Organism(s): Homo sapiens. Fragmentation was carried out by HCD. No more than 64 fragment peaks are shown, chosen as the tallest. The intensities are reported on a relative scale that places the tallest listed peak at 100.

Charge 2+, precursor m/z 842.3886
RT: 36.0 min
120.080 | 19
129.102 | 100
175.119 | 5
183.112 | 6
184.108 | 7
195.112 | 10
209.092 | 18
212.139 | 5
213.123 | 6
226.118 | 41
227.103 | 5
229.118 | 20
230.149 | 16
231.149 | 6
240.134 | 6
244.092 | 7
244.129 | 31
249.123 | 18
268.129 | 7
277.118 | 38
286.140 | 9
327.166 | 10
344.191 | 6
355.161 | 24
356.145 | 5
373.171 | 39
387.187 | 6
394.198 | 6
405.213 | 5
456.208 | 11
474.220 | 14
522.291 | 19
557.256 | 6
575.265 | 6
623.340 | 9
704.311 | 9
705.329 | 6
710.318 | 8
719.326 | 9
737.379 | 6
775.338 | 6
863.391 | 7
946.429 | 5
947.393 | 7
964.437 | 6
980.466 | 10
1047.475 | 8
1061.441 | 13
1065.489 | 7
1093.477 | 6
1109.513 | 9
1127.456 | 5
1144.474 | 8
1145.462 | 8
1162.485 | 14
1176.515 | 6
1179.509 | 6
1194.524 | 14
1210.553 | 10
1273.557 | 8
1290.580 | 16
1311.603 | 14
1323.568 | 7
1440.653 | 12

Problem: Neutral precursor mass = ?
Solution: Mass (neutral) 1682.763 Da, computed as (m/z − 1.00728) × 2.

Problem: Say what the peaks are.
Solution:
mz,ion
394.198,y3
522.291,y4
623.340,y5
737.379,y6
980.466,y8
1109.513,y9
1210.553,y10
1311.603,y11
1440.653,y12
244.129,b2
373.171,b3
474.220,b4
575.265,b5
704.311,b6
947.393,b8
1061.441,b9
1162.485,b10
1290.580,b11
719.326,b12²⁺
229.118,y2-H2O
226.118,b2-H2O
227.103,b2-NH3
355.161,b3-H2O
356.145,b3-NH3
456.208,b4-H2O
557.256,b5-H2O
1144.474,b10-H2O
1145.462,b10-NH3
1273.557,b11-NH3
710.318,b12-H2O²⁺
775.338,b13-NH3²⁺
212.139,int TK-H2O
230.149,int TK
244.092,int EN
249.123,int FE-CO
277.118,int FE
344.191,int NTK
405.213,int KFE
120.080,imm F

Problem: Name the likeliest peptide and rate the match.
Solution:
1. DKETTENENTKFEV (confidence 99%)

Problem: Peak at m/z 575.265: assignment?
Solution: m/z 575.265 is b5: the first 5 residues (DKETT), charge 1+.